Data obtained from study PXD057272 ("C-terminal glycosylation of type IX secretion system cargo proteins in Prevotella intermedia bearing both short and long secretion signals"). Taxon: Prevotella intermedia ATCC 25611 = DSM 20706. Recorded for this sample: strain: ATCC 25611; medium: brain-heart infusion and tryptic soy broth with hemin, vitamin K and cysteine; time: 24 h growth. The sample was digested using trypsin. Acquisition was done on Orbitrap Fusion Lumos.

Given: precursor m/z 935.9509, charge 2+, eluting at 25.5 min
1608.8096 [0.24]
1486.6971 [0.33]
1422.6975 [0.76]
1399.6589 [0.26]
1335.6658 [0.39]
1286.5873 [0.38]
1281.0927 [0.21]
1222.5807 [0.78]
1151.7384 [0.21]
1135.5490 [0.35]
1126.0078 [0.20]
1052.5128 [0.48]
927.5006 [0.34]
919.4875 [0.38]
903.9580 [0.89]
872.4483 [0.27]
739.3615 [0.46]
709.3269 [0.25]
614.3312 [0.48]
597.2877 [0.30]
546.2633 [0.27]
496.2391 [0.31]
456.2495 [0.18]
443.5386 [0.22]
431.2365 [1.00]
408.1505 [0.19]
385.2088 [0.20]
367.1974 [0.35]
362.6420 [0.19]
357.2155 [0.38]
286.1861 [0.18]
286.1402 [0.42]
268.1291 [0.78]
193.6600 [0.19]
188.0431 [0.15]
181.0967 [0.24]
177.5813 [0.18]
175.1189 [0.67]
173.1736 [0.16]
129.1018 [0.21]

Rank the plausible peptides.
PTSVSLSM[Oxidation]TNKYDAANR
ID confidence: 0.99

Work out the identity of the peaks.
y1: 175.1189
y4: 431.2365
y5: 546.2633
y6: 709.3269
y9: 1052.5128
y11: 1286.5873
y12: 1399.6589
y13: 1486.6971
b3: 286.1402
b4: 385.2088
y10-CH4SO: 1135.5490
y11-CH4SO: 1222.5807
y12-CH4SO: 1335.6658
y13-CH4SO: 1422.6975
y15-CH4SO: 1608.8096
b2-H2O: 181.0967
b3-H2O: 268.1291
b4-H2O: 367.1974
a4: 357.2155
p-CH4SO(2+): 903.9580

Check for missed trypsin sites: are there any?
1, located after K11.

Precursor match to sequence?
Theory gives m/z 935.9518; the error is then -1.0 ppm.

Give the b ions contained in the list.
b3 and b4.

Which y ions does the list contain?
y1, y4, y5, y6, y9, y11, y12 and y13.